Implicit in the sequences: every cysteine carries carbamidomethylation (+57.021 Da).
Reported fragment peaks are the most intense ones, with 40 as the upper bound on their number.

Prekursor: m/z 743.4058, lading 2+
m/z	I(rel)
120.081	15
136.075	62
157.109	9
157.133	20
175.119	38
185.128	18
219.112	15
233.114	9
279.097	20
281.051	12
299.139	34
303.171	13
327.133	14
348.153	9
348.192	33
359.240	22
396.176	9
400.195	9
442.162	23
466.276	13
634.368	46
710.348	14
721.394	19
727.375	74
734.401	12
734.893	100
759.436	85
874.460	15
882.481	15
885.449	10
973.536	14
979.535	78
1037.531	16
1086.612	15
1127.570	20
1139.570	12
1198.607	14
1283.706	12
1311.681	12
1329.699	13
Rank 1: RNELVDGTIEAIR - 99%
Chemical formula: C62H108N20O22 | Calculated mass: 1484.7947 Da | Bonds covered: 9 of 12 | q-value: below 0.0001 | Species: Mycobacterium tuberculosis | Order not fixed by the main ion series: N2-E3, G7-T8, I9-E10
Peak labels: 734.893 [precursor-NH3^2+]; 759.436 [y(7)]; 727.375 [b(6)]; 175.119 [y(1)]; 359.240 [y(3)]; 1127.570 [b(10)]; 157.133 [int. AI-CO]; 185.128 [int. AI]; 874.460 [y(8)]; 1086.612 [y(10)]; 1198.607 [b(11)]; 710.348 [b(6)-NH3]; 973.536 [y(9)]; 1329.699 [y(12)]; 734.401 [precursor-H2O^2+]; 1311.681 [b(12)]; 885.449 [b(8)]; 157.109 [y(1)-H2O]; 400.195 [b(3)]
Probable co-eluting peptide: FAECPTFPAPPPR/2 at m/z 743.86, with 219.112 [b(2)]; 348.153 [b(3)]; 466.276 [y(4)]; 634.368 [y(6)]; 882.481 [y(8)]; 979.535 [y(9)]; 1139.570 [y(10)]

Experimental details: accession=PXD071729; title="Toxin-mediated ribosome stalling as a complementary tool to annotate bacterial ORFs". The sample analysed here came from Mycobacterium tuberculosis H37Rv. The digest was prepared with trypsin. Which instrument? Orbitrap Eclipse.